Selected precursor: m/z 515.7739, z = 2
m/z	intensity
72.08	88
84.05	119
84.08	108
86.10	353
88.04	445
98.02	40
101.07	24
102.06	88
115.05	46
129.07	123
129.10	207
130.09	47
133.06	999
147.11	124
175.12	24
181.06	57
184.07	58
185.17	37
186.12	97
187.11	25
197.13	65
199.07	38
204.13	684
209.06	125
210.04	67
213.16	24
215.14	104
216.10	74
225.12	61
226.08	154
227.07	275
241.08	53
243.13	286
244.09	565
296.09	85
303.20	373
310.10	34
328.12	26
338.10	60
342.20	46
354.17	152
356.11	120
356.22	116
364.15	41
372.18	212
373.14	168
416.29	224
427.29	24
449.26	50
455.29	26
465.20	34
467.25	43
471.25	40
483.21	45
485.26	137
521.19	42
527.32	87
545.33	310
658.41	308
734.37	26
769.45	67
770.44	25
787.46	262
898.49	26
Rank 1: DQEIELVGK - firm, 99%
Mods: none; Precursor error: -1.0 ppm; Matched intensity: 75%; Cleavages seen: 7 of 8; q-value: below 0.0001; Measured neutral mass: 1029.533 Da
Ions assigned: 72.08 = imm V; 84.05 = imm E-18; 84.08 = imm K-17; 86.10 = imm L/I; 88.04 = a1; 101.07 = imm Q; 102.06 = imm E; 129.10 = y1-18; 130.09 = y1-17; 147.11 = y1; 185.17 = int(LV-28); 186.12 = y2-18; 187.11 = y2-17; 204.13 = y2; 213.16 = int(LV); 215.14 = int(EI-28); 216.10 = a2; 225.12 = int(EI-18); 226.08 = b2-18; 227.07 = b2-17; 243.13 = int(EI); 244.09 = b2; 303.20 = y3; 342.20 = int(ELV); 354.17 = int(EIE-18); 356.11 = b3-17; 356.22 = int(IEL); 372.18 = int(EIE); 373.14 = b3; 416.29 = y4; 449.26 = y8-18^2; 455.29 = int(IELV); 485.26 = int(EIEL); 527.32 = y5-18; 545.33 = y5; 658.41 = y6; 769.45 = y7-18; 787.46 = y7; 898.49 = y8-17

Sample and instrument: The biological material was derived from Fusarium graminearum. Conditions of this sample: extract: stress granule-enriched fraction. For digestion, trypsin was used. Measurements were performed with Q Exactive as the instrument.